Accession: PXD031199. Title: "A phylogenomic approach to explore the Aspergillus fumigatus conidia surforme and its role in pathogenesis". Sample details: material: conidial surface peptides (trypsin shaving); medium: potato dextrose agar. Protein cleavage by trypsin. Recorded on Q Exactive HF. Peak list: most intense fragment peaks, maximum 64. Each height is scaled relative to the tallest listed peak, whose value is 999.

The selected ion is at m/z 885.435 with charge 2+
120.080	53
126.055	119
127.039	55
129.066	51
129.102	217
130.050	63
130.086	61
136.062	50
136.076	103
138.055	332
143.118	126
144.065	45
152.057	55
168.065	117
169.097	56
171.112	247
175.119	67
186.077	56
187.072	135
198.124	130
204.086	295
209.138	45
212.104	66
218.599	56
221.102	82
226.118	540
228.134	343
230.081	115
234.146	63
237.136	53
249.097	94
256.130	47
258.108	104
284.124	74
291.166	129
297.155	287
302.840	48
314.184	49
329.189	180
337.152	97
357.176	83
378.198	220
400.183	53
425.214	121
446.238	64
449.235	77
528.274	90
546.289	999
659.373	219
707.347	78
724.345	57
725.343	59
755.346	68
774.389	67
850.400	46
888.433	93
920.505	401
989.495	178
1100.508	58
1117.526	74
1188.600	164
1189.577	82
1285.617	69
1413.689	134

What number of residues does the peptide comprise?
18 residues in total.

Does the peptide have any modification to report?
Negative.

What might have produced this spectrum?
VAGEPQAQTNDLPASGSK (99%)

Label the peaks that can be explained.
internal-AG (129.066), y1-H2O (129.102), y1-NH3 (130.086), a2 (143.118), internal-PA (169.097), b2 (171.112), internal-GE (187.072), internal-PQ-CO (198.124), internal-PQ (226.118), b3 (228.134), y2 (234.146), internal-PAS (256.130), internal-AGE (258.108), internal-GEP (284.124), y3 (291.166), internal-PQA (297.155), b4 (357.176), y4 (378.198), internal-PASGS (400.183), internal-PQAQ (425.214), y5 (449.235), y6-H2O (528.274), y6 (546.289), y7 (659.373), y14++ (707.347), y8 (774.389), y9 (888.433), y10 (989.495), y11-NH3 (1100.508), y12 (1188.600), y14 (1413.689)

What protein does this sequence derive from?
Tetratricopeptide SHNi-TPR domain-containing protein (ALT_4276, A0AAN5YHC4, Aspergillus lentulus), residues 91 to 108 (other genes whose proteins hold it: 1).

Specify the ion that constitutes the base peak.
At m/z 546.289 the ion is y6, which denotes the last 6 residues (PASGSK), charge 1+.

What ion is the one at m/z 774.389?
That's y8 at m/z 774.389, in other words the last 8 residues (DLPASGSK), charge 1+.